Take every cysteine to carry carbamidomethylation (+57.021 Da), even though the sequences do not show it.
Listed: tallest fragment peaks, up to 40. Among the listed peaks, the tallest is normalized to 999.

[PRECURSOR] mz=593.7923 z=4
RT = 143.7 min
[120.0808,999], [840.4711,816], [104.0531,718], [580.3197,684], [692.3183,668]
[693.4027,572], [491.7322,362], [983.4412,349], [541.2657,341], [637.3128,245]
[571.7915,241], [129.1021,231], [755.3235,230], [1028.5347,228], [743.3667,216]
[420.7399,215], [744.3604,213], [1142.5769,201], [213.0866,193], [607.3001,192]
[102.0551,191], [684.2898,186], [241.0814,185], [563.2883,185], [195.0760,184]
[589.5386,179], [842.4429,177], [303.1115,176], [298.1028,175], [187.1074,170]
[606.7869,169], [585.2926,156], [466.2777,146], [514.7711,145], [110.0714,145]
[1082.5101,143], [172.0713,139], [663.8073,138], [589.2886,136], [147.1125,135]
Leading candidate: QESAERAIDVMNGMFLNYRK [very likely]
Modified residues: none; Formula: C101H162N30O32S2; Error: -0.5 ppm; Share of listed intensity explained: 84%; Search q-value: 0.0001; Protein's organism: Homo sapiens; Observed mass: 2371.140 Da
Matched peaks:
102.0551,imm. E
104.0531,imm. M
120.0808,imm. F
129.1021,y(1)-H2O
147.1125,y(1)
172.0713,internal NG
241.0814,b(2)-NH3
303.1115,internal MNG
420.7399,y(6)^2+
466.2777,y(3)
491.7322,b(9)-H2O^2+
514.7711,y(8)^2+
541.2657,b(10)-H2O^2+
563.2883,y(4)-NH3
571.7915,y(9)^2+
580.3197,y(4)
589.2886,prec-H2O^4+
589.5386,prec-NH3^4+
606.7869,b(11)-H2O^2+
637.3128,y(10)^2+
663.8073,b(12)-H2O^2+
684.2898,b(6)-NH3
692.3183,b(13)-H2O^2+
693.4027,y(5)
744.3604,y(12)^2+
840.4711,y(6)
983.4412,b(9)-NH3
1028.5347,y(8)
1082.5101,b(10)-NH3
1142.5769,y(9)

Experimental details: Source species: Homo sapiens. Sarkosyl-insoluble pellets dissolved in hexafluoroisopropanol, dried, reduced/alkylated in urea, digested with Lys-C then trypsin, desalted on C18/Poros R3 stage tips; label-free LC-MS/MS on Q Exactive Plus Orbitrap. The sample: material: brain; extract: sarkosyl-insoluble fraction; method: label-free LC-MS/MS, Q Exactive Plus. Digestion protease: trypsin. Fragmentation method: HCD.